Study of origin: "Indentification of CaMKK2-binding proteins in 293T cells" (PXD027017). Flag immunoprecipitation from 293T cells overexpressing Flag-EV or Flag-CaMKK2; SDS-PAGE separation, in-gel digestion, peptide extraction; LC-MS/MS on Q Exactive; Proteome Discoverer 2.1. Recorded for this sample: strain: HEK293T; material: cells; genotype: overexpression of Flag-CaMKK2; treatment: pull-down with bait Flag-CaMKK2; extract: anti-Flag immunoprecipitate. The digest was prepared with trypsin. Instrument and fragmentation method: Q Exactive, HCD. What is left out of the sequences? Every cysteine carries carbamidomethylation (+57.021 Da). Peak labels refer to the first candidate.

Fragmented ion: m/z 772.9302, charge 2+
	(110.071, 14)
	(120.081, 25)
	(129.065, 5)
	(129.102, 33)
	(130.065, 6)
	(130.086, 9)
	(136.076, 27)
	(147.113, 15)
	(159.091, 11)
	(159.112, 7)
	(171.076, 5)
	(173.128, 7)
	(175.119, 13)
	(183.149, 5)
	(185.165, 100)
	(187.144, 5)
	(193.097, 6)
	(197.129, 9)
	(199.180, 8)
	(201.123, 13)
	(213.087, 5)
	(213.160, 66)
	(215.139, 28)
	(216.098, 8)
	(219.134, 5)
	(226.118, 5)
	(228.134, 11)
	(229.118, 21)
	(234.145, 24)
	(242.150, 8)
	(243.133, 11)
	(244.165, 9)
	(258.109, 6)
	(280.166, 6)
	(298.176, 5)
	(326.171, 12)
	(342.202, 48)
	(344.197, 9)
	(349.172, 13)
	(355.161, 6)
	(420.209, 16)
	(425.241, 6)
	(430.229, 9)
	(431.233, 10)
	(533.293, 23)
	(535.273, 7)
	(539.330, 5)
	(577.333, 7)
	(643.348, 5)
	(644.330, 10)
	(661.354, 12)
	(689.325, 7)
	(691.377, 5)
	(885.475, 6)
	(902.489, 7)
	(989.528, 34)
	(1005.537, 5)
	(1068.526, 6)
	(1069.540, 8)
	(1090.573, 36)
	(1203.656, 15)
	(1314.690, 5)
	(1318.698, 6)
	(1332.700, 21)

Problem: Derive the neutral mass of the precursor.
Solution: Applying (m/z − 1.00728) × 2 yields 1543.846 Da.

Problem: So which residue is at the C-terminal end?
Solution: Lysine, K.

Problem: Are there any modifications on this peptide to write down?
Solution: None.

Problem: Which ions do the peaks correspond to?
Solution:
mz,ion
147.113,y1+ +K
234.145,y2+ +S
349.172,y3+ +D
420.209,y4+ +A
533.293,y5+ +L
661.354,y6+ +Q
902.489,y8+ +QL
989.528,y9+ +S
1090.573,y10+ +T
1203.656,y11+ +L
1332.700,y12+ +E
213.160,b2+ +IV
342.202,b3+ +E
129.102,y1-H2O+
130.086,y1-NH3+
644.330,y6-NH3+
885.475,y8-NH3+
1314.690,y12-H2O+
185.165,a2+
187.144,internal LT-CO
197.129,internal LT-H2O
201.123,internal VE-CO
215.139,internal LT
216.098,internal SQ
229.118,internal VE
242.150,internal QL
243.133,internal EL
430.229,internal LTSQ

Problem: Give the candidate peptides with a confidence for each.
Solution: IVELTSQLQLADSK
ID confidence: 0.99

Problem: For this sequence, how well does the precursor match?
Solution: The error is +0.1 ppm, given a calculated m/z of 772.9301.

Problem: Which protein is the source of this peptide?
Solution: Protein phosphatase 1 regulatory subunit 21 (PPP1R21, Q6ZMI0), residues 675 to 688.